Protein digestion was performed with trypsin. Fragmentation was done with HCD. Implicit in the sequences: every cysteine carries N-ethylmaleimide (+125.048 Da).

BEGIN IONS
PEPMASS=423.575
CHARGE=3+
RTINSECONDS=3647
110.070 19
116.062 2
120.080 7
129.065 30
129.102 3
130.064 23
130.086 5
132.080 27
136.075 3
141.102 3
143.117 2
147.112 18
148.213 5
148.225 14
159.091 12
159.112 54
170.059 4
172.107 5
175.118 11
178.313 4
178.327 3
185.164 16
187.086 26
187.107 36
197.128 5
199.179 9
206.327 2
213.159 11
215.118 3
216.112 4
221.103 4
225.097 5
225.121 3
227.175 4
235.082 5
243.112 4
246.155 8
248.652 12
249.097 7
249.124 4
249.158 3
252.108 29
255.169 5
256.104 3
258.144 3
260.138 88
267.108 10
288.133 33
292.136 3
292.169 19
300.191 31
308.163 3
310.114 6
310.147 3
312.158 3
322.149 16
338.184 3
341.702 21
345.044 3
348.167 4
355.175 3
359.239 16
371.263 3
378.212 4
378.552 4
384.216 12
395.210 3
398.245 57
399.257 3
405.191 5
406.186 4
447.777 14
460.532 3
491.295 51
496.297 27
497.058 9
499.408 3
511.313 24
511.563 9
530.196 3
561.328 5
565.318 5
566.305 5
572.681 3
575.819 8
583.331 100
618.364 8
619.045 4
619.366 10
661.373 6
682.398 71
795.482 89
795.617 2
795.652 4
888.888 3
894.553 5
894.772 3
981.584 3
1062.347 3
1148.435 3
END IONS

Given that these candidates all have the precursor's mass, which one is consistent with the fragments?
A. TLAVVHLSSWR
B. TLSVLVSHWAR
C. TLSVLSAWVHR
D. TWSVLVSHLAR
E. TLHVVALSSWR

D, that is, TWSVLVSHLAR. b and y ion matches: 1 for A, 2 for B, 1 for C, 16 for D and 1 for E.

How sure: 99%
Fragment annotation: 110.070 Imm-H, 159.091 Imm-W, 159.112 SV-CO internal, 175.118 y1, 185.164 VL-CO internal, 187.107 SV internal, 213.159 VL internal, 225.097 SH internal, 246.155 y2, 248.652 y4++, 260.138 a2, 288.133 b2, 292.169 y5++, 300.191 SVL internal, 338.184 SHL internal, 341.702 y6++, 359.239 y3, 398.245 y7++, 399.257 SVLV internal, 447.777 y8++, 491.295 y9++, 496.297 y4, 565.318 y5-H2O, 566.305 y5-NH3, 575.819 y10-NH3++, 583.331 y5, 682.398 y6, 795.482 y7, 894.553 y8, 981.584 y9